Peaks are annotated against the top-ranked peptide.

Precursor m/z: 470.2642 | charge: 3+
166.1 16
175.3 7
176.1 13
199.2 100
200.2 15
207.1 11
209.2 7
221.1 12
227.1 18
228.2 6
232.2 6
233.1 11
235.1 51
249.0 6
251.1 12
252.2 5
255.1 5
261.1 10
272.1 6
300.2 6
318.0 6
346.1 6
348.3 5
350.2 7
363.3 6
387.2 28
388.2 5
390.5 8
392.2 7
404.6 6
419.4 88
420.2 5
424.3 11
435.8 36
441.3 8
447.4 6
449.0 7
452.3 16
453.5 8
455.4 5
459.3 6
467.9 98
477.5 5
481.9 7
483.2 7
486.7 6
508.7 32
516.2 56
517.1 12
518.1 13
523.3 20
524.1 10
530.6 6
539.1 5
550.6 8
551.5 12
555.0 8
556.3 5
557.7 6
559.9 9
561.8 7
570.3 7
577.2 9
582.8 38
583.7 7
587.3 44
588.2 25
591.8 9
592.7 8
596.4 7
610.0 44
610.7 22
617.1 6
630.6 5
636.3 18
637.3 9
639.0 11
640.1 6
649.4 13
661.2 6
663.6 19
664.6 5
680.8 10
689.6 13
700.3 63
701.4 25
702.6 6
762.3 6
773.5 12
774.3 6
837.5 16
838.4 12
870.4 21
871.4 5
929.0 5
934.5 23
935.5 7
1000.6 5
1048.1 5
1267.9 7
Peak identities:
mz,ion
272.1,y2
516.2,y4
587.3,y5
700.3,y6
837.5,y7
419.4,y7(2+)
934.5,y8
467.9,y8(2+)
518.1,y9(2+)
591.8,y10(2+)
227.1,b2
255.1,y2-17
582.8,y10-18(2+)
209.2,b2-18
199.2,a2
517.1,y4 13C
701.4,y6 13C
935.5,y8 13C
Sequences that fit:
#1 IIFTPHLAPM[+15.9949]PR (confidence 0.99)
Molecular formula: C66H105N17O15S; Precursor mass error: +0.8 ppm; Intensity explained: 42%; Cleavages seen: 8 of 11; Protein's organism: Filifactor alocis; Precursor neutral mass: 1407.771 Da; Stretches of unproven order: P9-M10, P11-R12

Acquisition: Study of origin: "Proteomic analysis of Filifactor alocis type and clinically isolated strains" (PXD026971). Sample from Filifactor alocis. Sample conditions: material: cells; medium: fastidious anaerobe agar; time: 3 days; extract: tryptic digest (PreOmics iST). Digestion enzyme: trypsin. Instrument: Orbitrap Fusion, HCD. Fragment m/z values are accurate only to about 0.5.